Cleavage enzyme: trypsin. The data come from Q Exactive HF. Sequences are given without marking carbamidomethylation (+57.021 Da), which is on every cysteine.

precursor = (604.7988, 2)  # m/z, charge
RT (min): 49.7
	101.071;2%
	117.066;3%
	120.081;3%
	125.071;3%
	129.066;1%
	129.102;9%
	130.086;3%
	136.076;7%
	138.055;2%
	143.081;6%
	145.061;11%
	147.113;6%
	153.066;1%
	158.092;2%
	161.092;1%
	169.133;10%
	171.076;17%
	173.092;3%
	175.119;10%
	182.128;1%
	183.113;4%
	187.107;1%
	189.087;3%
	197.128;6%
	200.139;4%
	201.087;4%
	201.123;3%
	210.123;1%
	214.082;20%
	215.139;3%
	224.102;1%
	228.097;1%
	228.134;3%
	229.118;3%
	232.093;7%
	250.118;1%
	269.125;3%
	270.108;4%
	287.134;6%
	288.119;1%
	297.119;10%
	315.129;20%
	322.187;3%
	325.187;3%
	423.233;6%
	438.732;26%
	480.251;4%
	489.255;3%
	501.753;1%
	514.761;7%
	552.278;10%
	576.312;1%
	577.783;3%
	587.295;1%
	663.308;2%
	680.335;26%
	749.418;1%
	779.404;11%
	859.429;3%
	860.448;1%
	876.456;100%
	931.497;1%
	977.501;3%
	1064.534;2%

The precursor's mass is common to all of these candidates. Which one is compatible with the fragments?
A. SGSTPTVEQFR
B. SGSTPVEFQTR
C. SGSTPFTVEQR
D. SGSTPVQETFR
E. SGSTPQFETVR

D fits best. Matched b and y ion counts: 10 for A, 10 for B, 9 for C, 13 for D and 9 for E.

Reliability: 99%
Matched peaks: 101.071 [imm(Q)], 117.066 [a2], 120.081 [imm(F)], 145.061 [b2], 158.092 [y1-17], 161.092 [internal ST-28], 169.133 [internal PV-28], 171.076 [internal ST-18], 175.119 [y1], 189.087 [internal ST], 197.128 [internal PV], 200.139 [internal VQ-28], 214.082 [b3-18], 228.134 [internal VQ], 232.093 [b3], 315.129 [b4-18], 322.187 [y2], 325.187 [internal PVQ], 423.233 [y3], 438.732 [y7^2], 480.251 [y8-18^2], 489.255 [y8^2], 552.278 [y4], 663.308 [y5-17], 680.335 [y5], 779.404 [y6], 859.429 [y7-17], 876.456 [y7], 977.501 [y8], 1064.534 [y9]